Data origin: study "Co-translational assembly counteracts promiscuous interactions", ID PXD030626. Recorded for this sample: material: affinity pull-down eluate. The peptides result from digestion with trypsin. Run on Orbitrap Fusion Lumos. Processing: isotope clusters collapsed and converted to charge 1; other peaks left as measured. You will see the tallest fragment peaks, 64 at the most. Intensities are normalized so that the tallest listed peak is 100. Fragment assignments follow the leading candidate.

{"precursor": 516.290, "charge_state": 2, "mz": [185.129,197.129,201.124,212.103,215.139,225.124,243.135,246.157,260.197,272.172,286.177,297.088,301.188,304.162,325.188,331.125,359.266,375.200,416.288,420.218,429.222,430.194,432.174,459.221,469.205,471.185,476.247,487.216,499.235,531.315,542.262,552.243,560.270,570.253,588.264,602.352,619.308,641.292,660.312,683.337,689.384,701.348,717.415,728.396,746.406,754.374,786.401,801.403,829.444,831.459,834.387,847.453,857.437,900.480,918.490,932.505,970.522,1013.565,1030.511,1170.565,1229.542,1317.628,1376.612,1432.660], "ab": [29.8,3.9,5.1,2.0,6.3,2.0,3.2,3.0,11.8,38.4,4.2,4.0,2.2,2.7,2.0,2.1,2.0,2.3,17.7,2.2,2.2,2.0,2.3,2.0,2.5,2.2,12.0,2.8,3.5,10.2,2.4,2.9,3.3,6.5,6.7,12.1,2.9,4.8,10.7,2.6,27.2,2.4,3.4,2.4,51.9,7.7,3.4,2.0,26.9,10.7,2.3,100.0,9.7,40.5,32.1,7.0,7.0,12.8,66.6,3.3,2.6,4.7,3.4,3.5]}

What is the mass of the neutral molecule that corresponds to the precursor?
The calculation (m/z − 1.00728) × 2 returns 1030.565 Da.

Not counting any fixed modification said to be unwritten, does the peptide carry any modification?
No modifications to list.

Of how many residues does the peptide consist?
Residue count: 11.

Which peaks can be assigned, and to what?
b(2) 185.129, y(2) 260.197, b(3) 286.177, b(4)-18 325.188, GSAD internal 331.125, y(3) 359.266, y(4) 416.288, y(5) 531.315, y(6) 602.352, y(7) 689.384, y(8)-18 728.396, y(8) 746.406, b(9)-18 754.374, y(9)-18 829.444, y(9) 847.453, y(10)-18 900.480, y(10) 918.490

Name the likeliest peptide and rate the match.
LATGSADGVIK
Confidence in the match: 0.99
Not ruled out: none found

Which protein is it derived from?
Protein SOF1 (SOF1, P33750), residues 83 to 93.